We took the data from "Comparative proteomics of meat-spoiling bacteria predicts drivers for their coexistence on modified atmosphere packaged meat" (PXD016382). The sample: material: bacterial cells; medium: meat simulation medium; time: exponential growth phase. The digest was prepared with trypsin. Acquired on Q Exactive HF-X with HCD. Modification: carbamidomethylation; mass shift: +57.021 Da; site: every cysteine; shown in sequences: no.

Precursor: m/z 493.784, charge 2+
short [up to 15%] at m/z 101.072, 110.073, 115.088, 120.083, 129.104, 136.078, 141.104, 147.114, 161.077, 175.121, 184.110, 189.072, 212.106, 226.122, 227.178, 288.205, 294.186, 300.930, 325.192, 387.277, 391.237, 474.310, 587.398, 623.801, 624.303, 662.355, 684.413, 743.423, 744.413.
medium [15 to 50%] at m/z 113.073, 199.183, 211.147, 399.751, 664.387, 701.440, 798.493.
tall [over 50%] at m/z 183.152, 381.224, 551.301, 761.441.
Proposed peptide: GMPNLSVIR
Estimated probability: 99%
Other candidates: -
Chemical formula: C42H75N13O12S
Calculated mass: 985.5379 Da
Bonds covered: 7 of 8
Ions assigned: 161.077: a2; 175.121: y1; 189.072: b2; 288.205: y2; 387.277: y3; 391.237: y7-NH3^2; 399.751: y7^2; 474.310: y4; 587.398: y5; 684.413: y6-NH3; 701.440: y6; 798.493: y7